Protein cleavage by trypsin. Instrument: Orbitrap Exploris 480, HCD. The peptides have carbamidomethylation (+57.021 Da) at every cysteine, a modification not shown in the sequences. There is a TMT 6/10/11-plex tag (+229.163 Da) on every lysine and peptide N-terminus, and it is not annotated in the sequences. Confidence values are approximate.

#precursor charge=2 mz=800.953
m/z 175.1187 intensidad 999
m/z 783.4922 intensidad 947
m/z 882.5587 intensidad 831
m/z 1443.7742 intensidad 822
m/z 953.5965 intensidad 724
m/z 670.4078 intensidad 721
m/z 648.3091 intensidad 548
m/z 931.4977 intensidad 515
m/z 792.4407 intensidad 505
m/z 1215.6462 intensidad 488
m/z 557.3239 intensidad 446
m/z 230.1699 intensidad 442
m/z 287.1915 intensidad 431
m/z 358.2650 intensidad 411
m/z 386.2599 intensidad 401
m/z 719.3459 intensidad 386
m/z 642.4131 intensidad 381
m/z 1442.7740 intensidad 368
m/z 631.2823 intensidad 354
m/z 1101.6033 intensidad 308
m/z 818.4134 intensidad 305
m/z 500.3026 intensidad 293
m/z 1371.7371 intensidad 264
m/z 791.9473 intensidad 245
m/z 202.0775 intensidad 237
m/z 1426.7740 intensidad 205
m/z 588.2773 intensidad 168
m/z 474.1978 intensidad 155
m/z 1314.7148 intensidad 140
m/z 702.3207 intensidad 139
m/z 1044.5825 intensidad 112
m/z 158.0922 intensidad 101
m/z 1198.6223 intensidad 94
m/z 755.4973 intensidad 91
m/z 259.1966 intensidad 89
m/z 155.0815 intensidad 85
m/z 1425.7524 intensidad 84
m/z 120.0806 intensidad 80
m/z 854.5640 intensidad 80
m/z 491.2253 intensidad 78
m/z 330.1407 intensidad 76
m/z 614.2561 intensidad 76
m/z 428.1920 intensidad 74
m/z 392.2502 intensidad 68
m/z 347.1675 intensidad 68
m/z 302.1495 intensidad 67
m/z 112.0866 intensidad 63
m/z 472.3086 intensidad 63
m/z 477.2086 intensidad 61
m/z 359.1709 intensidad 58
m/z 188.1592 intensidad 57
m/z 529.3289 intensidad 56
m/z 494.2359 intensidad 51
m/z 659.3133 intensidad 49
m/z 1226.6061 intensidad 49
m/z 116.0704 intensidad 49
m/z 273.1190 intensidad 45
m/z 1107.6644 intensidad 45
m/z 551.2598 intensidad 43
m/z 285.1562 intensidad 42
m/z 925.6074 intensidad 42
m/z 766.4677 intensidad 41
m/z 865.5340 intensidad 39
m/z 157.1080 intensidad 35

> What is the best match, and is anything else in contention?
GVNGILVAPGFGDR - 99%

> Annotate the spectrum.
112.0866 = R-NH3 immonium, 120.0806 = F immonium, 155.0815 = int(PG), 157.1080 = y1-H2O, 158.0922 = y1-NH3, 175.1187 = y1, 230.1699 = tag ion, 259.1966 = a1, 273.1190 = y2-NH3, 285.1562 = int(NGI), 287.1915 = b1, 302.1495 = int(PGF), 330.1407 = y3-NH3, 347.1675 = y3, 358.2650 = a2, 359.1709 = int(PGFG), 386.2599 = b2, 472.3086 = a3, 474.1978 = int(PGFGD), 477.2086 = y4-NH3, 494.2359 = y4, 500.3026 = b3, 529.3289 = a4, 551.2598 = y5, 557.3239 = b4, 631.2823 = y6-NH3, 642.4131 = a5, 648.3091 = y6, 670.4078 = b5, 702.3207 = y7-NH3, 719.3459 = y7, 755.4973 = a6, 766.4677 = b6-NH3, 783.4922 = b6, 791.9473 = precursor-H2O++, 792.4407 = precursor-NH3++, 818.4134 = y8, 854.5640 = a7, 865.5340 = b7-NH3, 882.5587 = b7, 925.6074 = a8, 931.4977 = y9, 953.5965 = b8, 1044.5825 = y10, 1101.6033 = y11, 1107.6644 = b10, 1198.6223 = y12-NH3, 1215.6462 = y12, 1314.7148 = y13